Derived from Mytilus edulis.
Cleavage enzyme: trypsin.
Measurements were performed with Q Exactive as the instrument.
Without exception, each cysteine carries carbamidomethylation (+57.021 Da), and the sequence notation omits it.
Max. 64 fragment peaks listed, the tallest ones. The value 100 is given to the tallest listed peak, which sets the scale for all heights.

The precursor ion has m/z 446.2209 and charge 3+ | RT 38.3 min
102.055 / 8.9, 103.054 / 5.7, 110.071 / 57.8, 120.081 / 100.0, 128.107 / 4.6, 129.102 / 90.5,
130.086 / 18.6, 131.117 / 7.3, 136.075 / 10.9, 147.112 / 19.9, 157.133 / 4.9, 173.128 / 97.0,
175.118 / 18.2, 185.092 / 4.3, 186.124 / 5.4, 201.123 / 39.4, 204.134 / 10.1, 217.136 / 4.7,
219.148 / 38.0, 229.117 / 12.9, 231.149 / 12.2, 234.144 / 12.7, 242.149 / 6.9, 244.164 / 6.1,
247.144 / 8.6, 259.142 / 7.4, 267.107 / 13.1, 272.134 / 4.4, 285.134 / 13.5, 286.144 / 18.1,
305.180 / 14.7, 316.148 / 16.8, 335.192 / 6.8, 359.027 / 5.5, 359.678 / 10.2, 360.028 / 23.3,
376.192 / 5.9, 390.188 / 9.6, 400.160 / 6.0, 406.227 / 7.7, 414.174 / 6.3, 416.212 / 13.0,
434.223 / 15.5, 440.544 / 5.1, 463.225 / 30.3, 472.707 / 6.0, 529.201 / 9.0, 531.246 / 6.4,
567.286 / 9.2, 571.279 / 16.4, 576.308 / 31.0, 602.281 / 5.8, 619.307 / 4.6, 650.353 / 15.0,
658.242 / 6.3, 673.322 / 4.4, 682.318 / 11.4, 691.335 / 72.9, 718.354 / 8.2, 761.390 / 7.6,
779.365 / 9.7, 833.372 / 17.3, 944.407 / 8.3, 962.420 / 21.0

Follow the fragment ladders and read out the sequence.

The neutral mass of the precursor (m/z 446.2209, 3+) is 1335.641 Da.

Starting from water plus a proton (19.018), the y series reads from the C-terminus:
y1 147.112: +128.094 = K
y2 204.134: +57.022 = G
y3 305.180: +101.046 = T
y4 434.223: +129.043 = E
y5 571.279: +137.056 = H
y6 718.354: +147.075 = F
y7 833.372: +115.018 = D
y8 962.420: +129.048 = E
MH+ exceeds the last y ion by 374.23, corresponding to residues not identified by this step

Combined: <374.23>EDFHETGK. These steps give only the mass of each gap.

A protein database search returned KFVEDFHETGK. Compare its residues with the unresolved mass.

KFV accounts for the 374.23 gap (calc. 374.232).
Calculated mass 1335.646 Da; observed 1335.641 Da.

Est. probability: 99%
Assigned peaks:
102.055 → imm(E)
110.071 → imm(H)
120.081 → imm(F)
129.102 → y1-H2O
130.086 → y1-NH3
147.112 → y1
186.124 → y2-H2O
204.134 → y2
259.142 → b2-NH3
286.144 → y5++
305.180 → y3
359.678 → y6++
400.160 → internal-DFH
414.174 → internal-FHE
416.212 → y4-H2O
434.223 → y4
440.544 → prec-NH3+++
472.707 → y8-H2O++
529.201 → internal-EDFH
531.246 → y9++
571.279 → y5
602.281 → b5-NH3
619.307 → b5
718.354 → y6
833.372 → y7
944.407 → y8-H2O
962.420 → y8